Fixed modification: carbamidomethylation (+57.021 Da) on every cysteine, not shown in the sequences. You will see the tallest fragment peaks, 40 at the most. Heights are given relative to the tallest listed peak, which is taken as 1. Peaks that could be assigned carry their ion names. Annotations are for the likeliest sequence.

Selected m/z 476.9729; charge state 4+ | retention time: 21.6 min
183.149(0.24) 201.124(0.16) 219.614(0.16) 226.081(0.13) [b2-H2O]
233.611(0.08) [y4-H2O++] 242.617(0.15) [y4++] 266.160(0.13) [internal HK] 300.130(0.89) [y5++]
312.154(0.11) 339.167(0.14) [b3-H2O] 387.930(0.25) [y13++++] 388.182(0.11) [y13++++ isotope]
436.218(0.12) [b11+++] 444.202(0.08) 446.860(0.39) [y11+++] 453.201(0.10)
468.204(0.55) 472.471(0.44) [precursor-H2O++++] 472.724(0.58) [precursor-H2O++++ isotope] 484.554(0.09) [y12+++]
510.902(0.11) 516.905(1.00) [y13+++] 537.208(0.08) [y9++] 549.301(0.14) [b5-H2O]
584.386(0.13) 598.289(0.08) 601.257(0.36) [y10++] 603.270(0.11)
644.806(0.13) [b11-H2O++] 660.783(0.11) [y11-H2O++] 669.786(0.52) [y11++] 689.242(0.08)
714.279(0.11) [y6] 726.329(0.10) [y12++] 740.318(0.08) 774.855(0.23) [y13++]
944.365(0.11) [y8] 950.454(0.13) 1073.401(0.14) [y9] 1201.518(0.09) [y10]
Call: QDIPIHKETEDDRGHD
Posterior probability: 0.99
Modified residues: none
Mass error: -1.9 ppm
Explained intensity: 76%
Cleavages seen: 9 of 15
Protein match: N(4)-(beta-N-acetylglucosaminyl)-L-asparaginase (AGA, P20933)
Organism: Homo sapiens

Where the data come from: The sample was obtained from Homo sapiens. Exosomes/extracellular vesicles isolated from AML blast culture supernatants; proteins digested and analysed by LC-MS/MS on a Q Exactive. Note that fragmentation was by HCD.